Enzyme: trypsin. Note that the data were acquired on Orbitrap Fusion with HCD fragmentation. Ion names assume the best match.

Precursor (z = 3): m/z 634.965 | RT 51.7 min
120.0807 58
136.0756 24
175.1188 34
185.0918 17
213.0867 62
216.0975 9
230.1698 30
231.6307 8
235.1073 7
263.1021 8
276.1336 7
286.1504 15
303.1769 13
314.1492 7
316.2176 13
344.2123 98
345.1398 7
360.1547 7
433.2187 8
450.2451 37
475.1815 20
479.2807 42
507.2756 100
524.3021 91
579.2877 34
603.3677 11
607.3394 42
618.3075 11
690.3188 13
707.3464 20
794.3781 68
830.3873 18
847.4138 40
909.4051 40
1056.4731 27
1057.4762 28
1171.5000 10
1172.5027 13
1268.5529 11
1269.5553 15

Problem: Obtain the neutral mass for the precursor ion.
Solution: 1901.873 Da, where the mass equals 3 times (m/z − 1.00728).

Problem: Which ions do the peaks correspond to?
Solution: 507.28 is b2; 344.21 is b1; 794.38 is y6; 213.09 is int PD; 120.08 is Imm-F; 479.28 is a2; 607.34 is a3; 847.41 is b5; 909.41 is y7; 450.25 is y3; 175.12 is y1; 579.29 is y4; 230.17 is tag ion; 1057.48 is y8 13C; 1056.47 is y8; 136.08 is Imm-Y; 475.18 is int PDFD; 707.35 is y5; 830.39 is b5-NH3; 185.09 is int PD-CO; 1269.56 is y10 13C; 286.15 is y2-NH3; 1172.50 is y9 13C; 690.32 is y5-NH3; 303.18 is y2; 316.22 is a1; 1268.55 is y10; 618.31 is b3-NH3; 1171.50 is y9; 216.10 is int SQ; 263.10 is int DF; 433.22 is y3-NH3; 276.13 is int FQ; 360.15 is int PDF; 235.11 is int DF-CO; 345.14 is int SQE

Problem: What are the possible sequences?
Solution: [TMT6plex]-NYQPDFDSQEFQR (99%)

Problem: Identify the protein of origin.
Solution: Uncharacterized protein, isoform H (CG17926, M9NFP8), residues 1393 to 1405 (not unique: other genes encoding it, 4).

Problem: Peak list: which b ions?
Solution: b1, b2 and b5.